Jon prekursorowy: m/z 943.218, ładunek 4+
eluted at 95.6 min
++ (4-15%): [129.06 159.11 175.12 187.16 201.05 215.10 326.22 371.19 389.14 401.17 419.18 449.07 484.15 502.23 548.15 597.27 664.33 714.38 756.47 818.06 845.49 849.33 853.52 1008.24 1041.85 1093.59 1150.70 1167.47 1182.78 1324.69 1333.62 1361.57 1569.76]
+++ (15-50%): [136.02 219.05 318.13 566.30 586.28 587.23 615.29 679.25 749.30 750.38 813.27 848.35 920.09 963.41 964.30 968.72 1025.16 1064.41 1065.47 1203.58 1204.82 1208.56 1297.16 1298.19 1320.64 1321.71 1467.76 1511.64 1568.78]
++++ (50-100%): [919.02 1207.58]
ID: TENNRVVNFEGTPDMIGKFVDVEITDVYPNSLR selected as M+1
Estimated probability: 0.50
Other contenders: TENNRVVN(deam)FEGTPDMIGKFVDVEITDVYPNSLR, probability 0.05; TENNRVVNFEGTPDMIGKFVDVEITDVYPN(deam)SLR, probability 0.05
Neutral mass: 3768.843 Da (M+1 peak)
Labelled peaks for the leading candidate:
| m/z | ion |
|---|---|
| 586.28 | y5 |
| 749.30 | y6 |
| 1064.41 | y9 |
| 136.02 | immonium Y |
| 1568.78 | y28-H2O²⁺ |
| 848.35 | y7 |
| 1204.82 | y21²⁺ |
| 963.41 | y8 |
| 1065.47 | y9+i |
| 615.29 | b5 |
| 750.38 | y6+i |
| 813.27 | b7 |
| 1203.58 | b10 |
| 1361.57 | b12 |
| 597.27 | b5-H2O |
| 175.12 | y1 |
| 1182.78 | b21²⁺ |
| 714.38 | b6 |
| 1333.62 | a12 |

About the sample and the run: Digestion: trypsin. Fragment spectra were generated by HCD and measured on Orbitrap Fusion. Fragment m/z values are accurate only to about 0.5.